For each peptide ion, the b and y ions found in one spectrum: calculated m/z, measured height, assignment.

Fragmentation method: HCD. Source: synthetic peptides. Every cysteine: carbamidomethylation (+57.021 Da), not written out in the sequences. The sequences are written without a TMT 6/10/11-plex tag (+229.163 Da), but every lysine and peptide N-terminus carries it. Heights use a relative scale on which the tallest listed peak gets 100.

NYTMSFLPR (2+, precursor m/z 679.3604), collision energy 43
1) 175.1190; 51 y1
2) 272.1717; 71 y2
3) 344.2131; 74 b1
4) 385.2558; 12 y3
5) 507.2765; 40 b2
6) 532.3242; 12 y4
7) 608.3242; 71 b3
8) 619.3562; 14 y5
9) 739.3646; 62 b4
10) 750.3967; 14 y6
11) 826.3967; 100 b5
12) 851.4444; 15 y7
13) 973.4651; 23 b6
14) 1014.5077; 13 y8
15) 1086.5492; 6 b7

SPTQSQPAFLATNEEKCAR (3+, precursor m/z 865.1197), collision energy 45
1) 175.1190; 67 y1
2) 246.1561; 12 y2
3) 317.2022; 100 b1
4) 406.1867; 11 y3
5) 414.2550; 4 b2
6) 446.7473; 4 y5^2
7) 515.3027; 62 b3
8) 643.3613; 62 b4
9) 730.3933; 42 b5
10) 763.4446; 16 y4
11) 858.4518; 50 b6
12) 892.4872; 9 y5
13) 1021.5298; 5 y6
14) 1026.5417; 6 b8
15) 1135.5728; 5 y7
16) 1173.6101; 3 b9
17) 1236.6204; 8 y8
18) 1307.6575; 8 y9
19) 1420.7416; 5 y10

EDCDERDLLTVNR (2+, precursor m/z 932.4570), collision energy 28
1) 175.1190; 26 y1
2) 289.1619; 4 y2
3) 359.2128; 9 b1
4) 388.2303; 4 y3
5) 474.2397; 35 b2
6) 489.2780; 5 y4
7) 493.7907; 2 y8^2
8) 558.3120; 25 y9^2
9) 575.2376; 3 b7^2
10) 602.3621; 5 y5
11) 634.2704; 2 b3
12) 688.3217; 2 b9^2
13) 695.8408; 100 y11^2
14) 715.4461; 56 y6
15) 738.8455; 2 b10^2
16) 749.2974; 69 b4
17) 753.3543; 50 y12^2
18) 788.3798; 4 b11^2
19) 830.4730; 15 y7
20) 845.4012; 15 b12^2
21) 878.3399; 9 b5
22) 986.5742; 8 y8
23) 1034.4410; 6 b6
24) 1115.6167; 24 y9
25) 1149.4680; 24 b7
26) 1390.6743; 6 y11

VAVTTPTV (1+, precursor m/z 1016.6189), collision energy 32
1) 219.1339; 3 y2
2) 316.1867; 26 y3
3) 329.2386; 52 b1
4) 400.2757; 100 b2
5) 417.2344; 6 y4
6) 499.3441; 100 b3
7) 600.3918; 92 b4
8) 701.4395; 75 b5
9) 899.5400; 8 b7

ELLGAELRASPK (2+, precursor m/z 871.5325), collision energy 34
1) 359.2128; 100 b1
2) 376.2757; 18 y1
3) 450.7950; 33 y6^2
4) 472.2969; 86 b2
5) 473.3285; 79 y2
6) 550.8349; 5 y8^2
7) 556.3373; 16 b8^2
8) 560.3605; 22 y3
9) 579.3456; 10 y9^2
10) 585.3809; 65 b3
11) 591.8558; 5 b9^2
12) 631.3976; 36 y4
13) 635.3718; 15 b10^2
14) 635.8876; 12 y10^2
15) 642.4024; 22 b4
16) 683.8983; 6 b11^2
17) 692.4297; 77 y11^2
18) 713.4395; 20 b5
19) 787.4988; 6 y5
20) 842.4821; 52 b6
21) 900.5828; 60 y6
22) 955.5662; 8 b7
23) 1029.6254; 7 y7
24) 1100.6625; 8 y8
25) 1111.6672; 9 b8
26) 1157.6840; 47 y9
27) 1182.7043; 6 b9
28) 1269.7365; 13 b10
29) 1270.7681; 28 y10
30) 1383.8522; 25 y11

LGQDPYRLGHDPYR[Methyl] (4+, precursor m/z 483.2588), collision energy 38
1) 189.1346; 24 y1
2) 225.1290; 12 y3^2
3) 343.2543; 14 b1
4) 351.1719; 2 y5^2
5) 352.1979; 13 y2
6) 400.2757; 20 b2
7) 429.8913; 7 y10^3
8) 449.2507; 100 y3
9) 456.2525; 1 b10^3
10) 514.2752; 2 y8^2
11) 528.3343; 14 b3
12) 530.2928; 11 b7^2
13) 564.2776; 10 y4
14) 586.8349; 5 b8^2
15) 595.8069; 10 y9^2
16) 615.3456; 47 b9^2
17) 643.3613; 51 b4
18) 683.8751; 2 b10^2
19) 741.3885; 3 b11^2
20) 758.3580; 2 y6
21) 794.3868; 1 y13^2
22) 871.4421; 1 y7

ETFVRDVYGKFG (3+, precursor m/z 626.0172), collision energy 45
1) 223.1077; 11 y2
2) 359.2128; 46 b1
3) 431.7528; 8 b5^2
4) 460.2605; 68 b2
5) 489.2663; 37 b6^2
6) 607.3289; 100 b3
7) 635.3613; 4 y9^2
8) 637.3871; 51 y4
9) 706.3973; 37 b4
10) 759.4193; 7 y11^2
11) 800.4504; 42 y5
12) 899.5188; 12 y6
13) 1014.5458; 9 y7
14) 1296.6786; 5 b9

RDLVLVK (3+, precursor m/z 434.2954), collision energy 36
1) 193.6393; 8 b1^2
2) 238.1757; 3 y2^2
3) 251.1528; 100 b2^2
4) 307.6948; 26 b3^2
5) 357.2290; 28 b4^2
6) 376.2757; 95 y1
7) 386.2713; 4 b1
8) 413.7710; 29 b5^2
9) 463.3052; 10 b6^2
10) 475.3441; 92 y2
11) 501.2982; 9 b2
12) 588.4282; 58 y3
13) 614.3823; 11 b3
14) 687.4966; 9 y4
15) 713.4507; 21 b4
16) 800.5807; 9 y5
17) 826.5348; 18 b5
18) 915.6076; 3 y6
19) 925.6032; 8 b6

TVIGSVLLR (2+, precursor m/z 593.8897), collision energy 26
1) 175.1190; 100 y1
2) 331.2179; 38 b1
3) 430.2863; 28 b2
4) 543.3704; 27 b3
5) 644.4090; 36 y6
6) 687.4238; 13 b5
7) 757.4930; 39 y7
8) 786.4922; 54 b6
9) 856.5615; 48 y8
10) 899.5764; 82 b7
11) 1012.6604; 70 b8

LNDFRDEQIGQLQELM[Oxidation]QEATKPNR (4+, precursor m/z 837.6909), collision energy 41
1) 175.1190; 27 y1
2) 289.1619; 2 y2
3) 343.2543; 16 b1
4) 372.2399; 10 y4^2
5) 386.2146; 37 y3
6) 422.7637; 5 y5^2
7) 438.2505; 4 b5^2
8) 457.2972; 13 b2
9) 458.2823; 23 y6^2
10) 495.7639; 16 b6^2
11) 522.8036; 5 y7^2
12) 560.2852; 14 b7^2
13) 572.3242; 100 b3
14) 586.8329; 9 y8^2
15) 624.3145; 29 b8^2
16) 680.8566; 13 b9^2
17) 709.3673; 20 b10^2
18) 719.3926; 10 b4
19) 743.4725; 5 y4
20) 773.3966; 56 b11^2
21) 829.9386; 18 b12^2
22) 844.5202; 7 y5
23) 875.4937; 1 b5
24) 893.9679; 18 b13^2
25) 915.5573; 12 y6
26) 958.4892; 19 b14^2
27) 990.5206; 4 b6
28) 1015.0312; 3 b15^2
29) 1044.6000; 9 y7
30) 1088.5490; 1 b16^2
31) 1119.5632; 3 b7
32) 1172.6584; 7 y8
33) 1247.6218; 2 b8
34) 1360.7058; 2 b9
35) 1417.7273; 2 b10
36) 1545.7859; 2 b11

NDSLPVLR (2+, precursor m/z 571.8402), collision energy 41
1) 175.1190; 79 y1
2) 288.2030; 8 y2
3) 344.2131; 11 b1
4) 459.2401; 44 b2
5) 484.3242; 21 y4
6) 546.2721; 62 b3
7) 597.4083; 6 y5
8) 659.3562; 100 b4
9) 684.4403; 56 y6
10) 756.4089; 18 b5
11) 799.4672; 10 y7
12) 855.4774; 23 b6

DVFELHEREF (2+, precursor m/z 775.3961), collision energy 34
1) 166.0863; 13 y1
2) 345.1971; 100 b1
3) 444.2656; 28 b2
4) 451.2299; 28 y3
5) 485.7634; 21 b6^2
6) 550.2847; 16 b7^2
7) 580.2725; 11 y4
8) 591.3340; 18 b3
9) 628.3353; 28 b8^2
10) 692.8566; 14 b9^2
11) 717.3315; 8 y5
12) 720.3766; 70 b4
13) 830.4155; 23 y6
14) 833.4606; 55 b5
15) 959.4581; 10 y7
16) 970.5195; 11 b6
17) 1099.5621; 6 b7
18) 1106.5265; 21 y8
19) 1205.5950; 28 y9